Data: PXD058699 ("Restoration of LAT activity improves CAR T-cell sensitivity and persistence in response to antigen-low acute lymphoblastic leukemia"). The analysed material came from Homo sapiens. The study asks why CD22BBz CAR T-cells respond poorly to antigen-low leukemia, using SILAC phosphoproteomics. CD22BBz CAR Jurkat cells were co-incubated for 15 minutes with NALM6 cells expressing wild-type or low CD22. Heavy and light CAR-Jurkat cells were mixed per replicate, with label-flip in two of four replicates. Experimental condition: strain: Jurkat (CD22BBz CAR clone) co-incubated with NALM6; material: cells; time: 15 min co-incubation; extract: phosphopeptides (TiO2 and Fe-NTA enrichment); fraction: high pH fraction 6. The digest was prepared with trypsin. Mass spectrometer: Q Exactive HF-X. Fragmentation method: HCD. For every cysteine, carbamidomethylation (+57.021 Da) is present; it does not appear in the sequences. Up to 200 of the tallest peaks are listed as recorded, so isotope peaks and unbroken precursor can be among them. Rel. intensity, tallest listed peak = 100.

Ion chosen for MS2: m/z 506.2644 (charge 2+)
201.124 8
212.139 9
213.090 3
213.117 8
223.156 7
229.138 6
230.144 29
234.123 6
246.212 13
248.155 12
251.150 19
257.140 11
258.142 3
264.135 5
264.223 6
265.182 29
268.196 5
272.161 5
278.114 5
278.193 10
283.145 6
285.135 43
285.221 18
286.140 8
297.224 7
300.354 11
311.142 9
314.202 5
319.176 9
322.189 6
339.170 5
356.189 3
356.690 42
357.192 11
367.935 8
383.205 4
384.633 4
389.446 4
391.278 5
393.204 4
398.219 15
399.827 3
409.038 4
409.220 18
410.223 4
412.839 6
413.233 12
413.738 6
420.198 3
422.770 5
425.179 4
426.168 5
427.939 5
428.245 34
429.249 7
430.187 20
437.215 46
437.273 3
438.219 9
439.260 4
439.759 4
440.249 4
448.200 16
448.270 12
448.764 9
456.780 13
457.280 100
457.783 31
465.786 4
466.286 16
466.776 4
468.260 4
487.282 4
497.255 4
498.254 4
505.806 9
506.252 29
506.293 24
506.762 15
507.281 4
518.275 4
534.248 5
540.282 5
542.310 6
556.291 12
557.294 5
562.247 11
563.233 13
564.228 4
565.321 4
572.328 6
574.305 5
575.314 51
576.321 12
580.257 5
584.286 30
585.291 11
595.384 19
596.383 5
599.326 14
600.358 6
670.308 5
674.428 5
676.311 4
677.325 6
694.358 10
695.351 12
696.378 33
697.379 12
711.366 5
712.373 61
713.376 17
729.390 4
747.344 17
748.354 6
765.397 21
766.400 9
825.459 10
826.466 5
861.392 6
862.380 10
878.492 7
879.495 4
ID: DAIHFYNK(+4)
Assignment confidence: confident
Formula: C47H62[2H]4N12O13
Calculated mass: 1010.5123 Da
Precursor mass error: +1.9 ppm
Share of listed intensity explained: 37%
Bonds covered: 6 of 7
Protein: Stress-induced-phosphoprotein 1 (STIP1, P31948)
Protein positions: 318-325
Residues the ladder does not order: D1-A2
Peak assignments: y2 265.182, y3 428.245, y4 575.314, y5 712.373, y5++ 356.690, y6 825.459, y6++ 413.233, b4 437.215, b5 584.286, b6 747.344, b7 861.392, y2-NH3 248.155, y5-NH3 695.351, a3 272.161, a4 409.220, a5 556.291, precursor-H2O++ 497.255, int. AIH 322.189, int. IHF 398.219, int. HFY 448.200, y5++ iso1 357.192, a4 iso1 410.223, y6++ iso1 413.738, y3 iso1 429.249, b4 iso1 438.219, a5 iso1 557.294, y4 iso1 576.321, b5 iso1 585.291, y5 iso1 713.376, b6 iso1 748.354, y6 iso1 826.466